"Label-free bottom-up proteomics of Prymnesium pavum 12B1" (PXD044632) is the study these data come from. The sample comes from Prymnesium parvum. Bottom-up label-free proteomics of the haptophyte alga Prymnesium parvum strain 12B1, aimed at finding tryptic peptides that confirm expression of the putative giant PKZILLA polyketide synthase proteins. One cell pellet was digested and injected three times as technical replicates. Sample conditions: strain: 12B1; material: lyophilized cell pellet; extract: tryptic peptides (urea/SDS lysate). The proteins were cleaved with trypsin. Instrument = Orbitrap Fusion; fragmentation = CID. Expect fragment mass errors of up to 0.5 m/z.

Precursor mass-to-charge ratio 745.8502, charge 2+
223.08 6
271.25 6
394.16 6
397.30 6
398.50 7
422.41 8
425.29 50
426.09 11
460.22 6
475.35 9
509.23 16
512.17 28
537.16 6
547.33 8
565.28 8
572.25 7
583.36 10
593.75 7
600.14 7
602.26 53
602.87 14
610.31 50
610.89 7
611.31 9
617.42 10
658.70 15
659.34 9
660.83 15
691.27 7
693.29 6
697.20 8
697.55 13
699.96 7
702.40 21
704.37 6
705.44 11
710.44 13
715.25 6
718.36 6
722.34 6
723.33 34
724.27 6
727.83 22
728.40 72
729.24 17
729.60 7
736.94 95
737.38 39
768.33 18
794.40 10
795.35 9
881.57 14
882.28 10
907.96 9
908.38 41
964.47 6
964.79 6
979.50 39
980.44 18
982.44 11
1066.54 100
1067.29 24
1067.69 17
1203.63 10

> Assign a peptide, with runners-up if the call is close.
SSIHSANALTSSC[+57.0215]R
Match confidence: very high

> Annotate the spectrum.
422.41 = y3; 509.23 = y4; 610.31 = y5; 723.33 = y6; 794.40 = y7; 908.38 = y8; 979.50 = y9; 1066.54 = y10; 1203.63 = y11; 602.26 = y11²⁺; 702.40 = y13²⁺; 425.29 = b4; 512.17 = b5; 583.36 = b6; 697.55 = b7; 768.33 = b8; 881.57 = b9; 982.44 = b10; 705.44 = y6-H2O; 565.28 = b6-H2O; 964.47 = b10-H2O; 397.30 = a4; 736.94 = precursor-H2O²⁺; 724.27 = y6 iso1; 980.44 = y9 iso1

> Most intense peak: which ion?
You are looking at y10 at m/z 1066.54, which corresponds to the last 10 residues (SANALTSSCR), charge 1+.

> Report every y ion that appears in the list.
y3, y4, y5, y6, y7, y8, y9, y10, y11 and y13.

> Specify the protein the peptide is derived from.
Glucose-methanol-choline oxidoreductase N-terminal domain-containing protein (AB1Y20_016474, A0AB34IGA6), residues 527 to 540.